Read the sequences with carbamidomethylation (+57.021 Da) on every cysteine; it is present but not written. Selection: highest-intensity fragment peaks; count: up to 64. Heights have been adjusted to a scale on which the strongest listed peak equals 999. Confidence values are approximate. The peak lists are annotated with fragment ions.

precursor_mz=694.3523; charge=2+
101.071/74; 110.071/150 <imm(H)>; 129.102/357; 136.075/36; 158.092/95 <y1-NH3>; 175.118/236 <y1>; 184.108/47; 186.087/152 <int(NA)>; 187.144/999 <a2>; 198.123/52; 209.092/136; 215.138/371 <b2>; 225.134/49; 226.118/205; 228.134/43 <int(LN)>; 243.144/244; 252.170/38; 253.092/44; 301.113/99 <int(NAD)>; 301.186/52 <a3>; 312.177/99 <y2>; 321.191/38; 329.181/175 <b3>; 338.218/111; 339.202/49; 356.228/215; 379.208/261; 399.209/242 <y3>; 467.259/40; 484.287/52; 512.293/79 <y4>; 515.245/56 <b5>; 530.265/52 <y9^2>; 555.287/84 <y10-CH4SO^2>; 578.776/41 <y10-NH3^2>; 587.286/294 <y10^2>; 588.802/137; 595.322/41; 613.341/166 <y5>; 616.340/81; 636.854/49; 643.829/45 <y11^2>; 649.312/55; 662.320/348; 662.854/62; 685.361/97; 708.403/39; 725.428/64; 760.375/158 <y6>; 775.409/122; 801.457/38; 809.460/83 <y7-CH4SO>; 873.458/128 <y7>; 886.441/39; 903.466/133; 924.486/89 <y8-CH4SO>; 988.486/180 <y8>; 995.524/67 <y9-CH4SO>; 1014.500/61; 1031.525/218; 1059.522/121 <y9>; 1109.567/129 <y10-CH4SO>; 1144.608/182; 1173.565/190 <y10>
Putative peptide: TLNADLM(ox)TLSHR
Confidence: secure
Formula: C57H98N18O20S | Bonds covered: 11 of 11 | Measured neutral mass: 1386.690 Da

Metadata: Organism of origin: Homo sapiens. Protein digestion was performed with trypsin. MS/MS fragmentation: HCD.